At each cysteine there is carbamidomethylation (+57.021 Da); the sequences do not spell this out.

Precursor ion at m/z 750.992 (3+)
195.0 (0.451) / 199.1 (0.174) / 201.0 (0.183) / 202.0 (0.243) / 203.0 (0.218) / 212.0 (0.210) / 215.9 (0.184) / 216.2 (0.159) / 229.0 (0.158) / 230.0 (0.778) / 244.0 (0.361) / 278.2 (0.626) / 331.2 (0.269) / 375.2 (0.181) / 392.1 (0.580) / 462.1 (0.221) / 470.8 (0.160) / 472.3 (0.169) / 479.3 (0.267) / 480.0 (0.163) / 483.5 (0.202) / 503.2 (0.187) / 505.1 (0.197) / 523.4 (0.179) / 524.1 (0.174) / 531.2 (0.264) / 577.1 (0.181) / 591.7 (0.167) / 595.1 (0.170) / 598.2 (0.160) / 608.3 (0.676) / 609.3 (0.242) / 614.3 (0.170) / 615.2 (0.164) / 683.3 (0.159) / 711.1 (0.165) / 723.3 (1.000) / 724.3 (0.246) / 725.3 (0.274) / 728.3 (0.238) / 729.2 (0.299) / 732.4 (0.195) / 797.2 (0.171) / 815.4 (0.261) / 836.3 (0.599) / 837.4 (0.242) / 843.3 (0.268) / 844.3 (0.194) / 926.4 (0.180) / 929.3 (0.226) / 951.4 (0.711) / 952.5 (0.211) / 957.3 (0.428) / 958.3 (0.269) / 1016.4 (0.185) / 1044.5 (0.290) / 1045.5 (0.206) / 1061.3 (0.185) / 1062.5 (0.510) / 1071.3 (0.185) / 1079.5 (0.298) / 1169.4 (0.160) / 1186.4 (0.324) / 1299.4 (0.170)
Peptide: TQDNRNNNSQQDIDSENMK, confident, 99%
Elemental formula: C85H139N31O39S
Intensity explained: 51%
Bonds covered: 11 of 18
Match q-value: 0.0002
Source protein: Biorientation of chromosomes in cell division protein 1-like 1 (BOD1L1, Q8NFC6)
Order not fixed by the main ion series: T1-Q2, D3-N6, S9-Q10, S15-E16, M18-K19
Peaks accounted for: 202.0 = a2, 212.0 = b2-H2O, 230.0 = b2, 278.2 = y2, 392.1 = y3, 479.3 = b8^2, 503.2 = y4-H2O, 531.2 = y9-H2O^2, 598.2 = b5-NH3 or y15^3, 608.3 = y5, 609.3 = y5 iso1, 723.3 = y6, 724.3 = y6 iso1, 729.2 = b6, 815.4 = a7, 836.3 = y7, 837.4 = y7 iso1, 843.3 = b7, 951.4 = y8, 952.5 = y8 iso1, 957.3 = b8, 958.3 = b8 iso1, 1079.5 = y9

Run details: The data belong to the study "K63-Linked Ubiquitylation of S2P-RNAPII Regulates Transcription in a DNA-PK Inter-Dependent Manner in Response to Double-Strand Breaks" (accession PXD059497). The sample analysed here came from Homo sapiens. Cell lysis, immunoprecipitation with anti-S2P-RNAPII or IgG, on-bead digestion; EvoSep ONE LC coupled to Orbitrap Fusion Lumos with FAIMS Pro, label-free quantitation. Protease: trypsin. Instrument: Orbitrap Fusion Lumos (fragmentation by HCD). Fragments were measured at unit resolution, so match them within 0.5 m/z.